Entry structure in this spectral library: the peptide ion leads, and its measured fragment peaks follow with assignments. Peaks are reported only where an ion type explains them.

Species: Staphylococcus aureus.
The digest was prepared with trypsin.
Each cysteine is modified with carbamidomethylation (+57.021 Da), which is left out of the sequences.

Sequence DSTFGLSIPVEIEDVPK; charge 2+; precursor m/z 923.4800
129.10	4	y(1)-H2O
147.11	3	y(1)
197.13	3	internal PV
221.13	4	internal TF-CO
244.17	16	y(2)
249.12	3	internal TF
286.10	23	b(3)-H2O
304.11	6	b(3)
306.15	5	internal TFG
318.18	4	internal FGL
326.17	11	internal PVE
343.24	5	y(3)
354.17	3	internal EIE-H2O
372.18	3	internal EIE
433.17	4	b(4)-H2O
439.26	8	internal IPVE
451.18	3	b(4)
458.26	5	y(4)
490.19	6	b(5)-H2O
508.20	9	b(5)
568.30	6	internal PVEIE
587.31	7	y(5)
603.28	6	b(6)-H2O
683.33	33	internal PVEIED
690.31	18	b(7)-H2O
700.39	5	y(6)
708.32	4	b(7)
803.39	3	b(8)-H2O
829.43	5	y(7)
1025.55	100	y(9)
1138.64	16	y(10)
1225.67	38	y(11)
1338.76	6	y(12)
1395.78	18	y(13)
1542.85	3	y(14)
Conf.: 0.99